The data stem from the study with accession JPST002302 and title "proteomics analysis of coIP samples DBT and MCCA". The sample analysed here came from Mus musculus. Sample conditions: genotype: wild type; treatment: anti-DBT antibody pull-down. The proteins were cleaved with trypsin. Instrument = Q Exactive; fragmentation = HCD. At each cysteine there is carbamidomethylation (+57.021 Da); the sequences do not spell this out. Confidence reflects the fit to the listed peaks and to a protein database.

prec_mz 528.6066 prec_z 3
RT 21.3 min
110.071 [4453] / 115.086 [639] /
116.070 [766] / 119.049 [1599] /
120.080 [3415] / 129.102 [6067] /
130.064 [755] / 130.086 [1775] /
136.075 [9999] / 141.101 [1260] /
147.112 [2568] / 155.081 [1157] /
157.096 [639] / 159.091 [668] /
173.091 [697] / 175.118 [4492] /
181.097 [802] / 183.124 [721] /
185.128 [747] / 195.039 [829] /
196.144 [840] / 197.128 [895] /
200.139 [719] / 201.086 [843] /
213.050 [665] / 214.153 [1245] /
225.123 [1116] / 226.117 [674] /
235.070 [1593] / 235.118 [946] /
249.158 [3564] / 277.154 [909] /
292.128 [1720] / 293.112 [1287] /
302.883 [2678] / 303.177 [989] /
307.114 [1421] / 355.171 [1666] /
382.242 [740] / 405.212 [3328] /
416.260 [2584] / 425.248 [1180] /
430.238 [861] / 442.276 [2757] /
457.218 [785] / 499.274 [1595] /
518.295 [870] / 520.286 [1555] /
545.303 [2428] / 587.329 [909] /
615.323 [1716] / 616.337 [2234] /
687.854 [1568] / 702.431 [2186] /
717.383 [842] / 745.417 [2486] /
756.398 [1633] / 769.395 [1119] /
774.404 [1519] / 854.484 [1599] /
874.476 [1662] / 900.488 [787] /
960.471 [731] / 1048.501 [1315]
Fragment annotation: 175.118: y1, 303.177: y2, 416.260: y3, 545.303: y4, 616.337: y5, 717.383: y6, 774.404: y7, 277.154: b2, 405.212: b3, 518.295: b4, 756.398: y7-H2O, 1048.501: y9-H2O, 249.158: a2, 136.075: immonium Y
Interpretation: IYQIYEGTAQ(+0.98)IQR - almost certain
Mods: deamidation on Q10; Elemental formula: C71H110N18O23; Theoretical neutral mass: 1582.7991 Da; Bond coverage: 10 of 12; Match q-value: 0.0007; Organism: Mus musculus; Neutral mass: 1582.798 Da; Order taken from the database: I1-Y2, Y5-E6